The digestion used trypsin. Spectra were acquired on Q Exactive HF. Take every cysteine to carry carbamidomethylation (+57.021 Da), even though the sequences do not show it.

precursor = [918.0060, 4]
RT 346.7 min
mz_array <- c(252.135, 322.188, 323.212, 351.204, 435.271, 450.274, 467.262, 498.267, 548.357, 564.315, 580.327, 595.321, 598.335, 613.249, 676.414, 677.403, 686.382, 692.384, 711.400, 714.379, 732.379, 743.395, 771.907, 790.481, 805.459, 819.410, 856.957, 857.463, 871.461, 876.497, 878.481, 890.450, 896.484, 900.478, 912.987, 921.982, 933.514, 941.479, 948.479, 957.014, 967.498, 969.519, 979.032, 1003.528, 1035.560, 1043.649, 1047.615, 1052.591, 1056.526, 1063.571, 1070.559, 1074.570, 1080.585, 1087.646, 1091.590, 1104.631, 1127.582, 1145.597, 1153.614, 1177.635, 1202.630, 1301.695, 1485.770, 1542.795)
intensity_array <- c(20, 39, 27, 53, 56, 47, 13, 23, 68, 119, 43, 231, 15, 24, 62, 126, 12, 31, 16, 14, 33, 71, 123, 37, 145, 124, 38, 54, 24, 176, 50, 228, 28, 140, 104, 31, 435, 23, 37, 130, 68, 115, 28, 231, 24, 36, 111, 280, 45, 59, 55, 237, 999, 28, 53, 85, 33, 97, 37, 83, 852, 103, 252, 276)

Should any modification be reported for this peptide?
Negative.

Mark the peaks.
PPG internal 252.135, b3+ 322.188, PPGV internal 351.204, b4+ 435.271, PPGVV internal 450.274, b9++ 467.262, y4+ 498.267, b5+ 548.357, PPGVVN internal 564.315, y5+ 595.321, b6+ 676.414, y6-H2O+ 714.379, y6+ 732.379, y15++ 743.395, y16++ 771.907, b7+ 805.459, y7+ 819.410, y18++ 856.957, y18++ isotope 857.463, b8+ 876.497, y8+ 890.450, y19++ 900.478, b9+ 933.514, y20++ 957.014, y9+ 1003.528, a10+ 1052.591, b10-NH3+ 1063.571, y10+ 1074.570, b10+ 1080.585, y11-H2O+ 1127.582, y11+ 1145.597, b11+ 1177.635, y12+ 1202.630, y13+ 1301.695, y15+ 1485.770, y16+ 1542.795

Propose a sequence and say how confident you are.
LAHLIQEAGFPPGVVNILSGLGPSVGAALASHPHVDK
Est. probability: 0.99

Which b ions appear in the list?
b3, b4, b5, b6, b7, b8, b9, b10 and b11.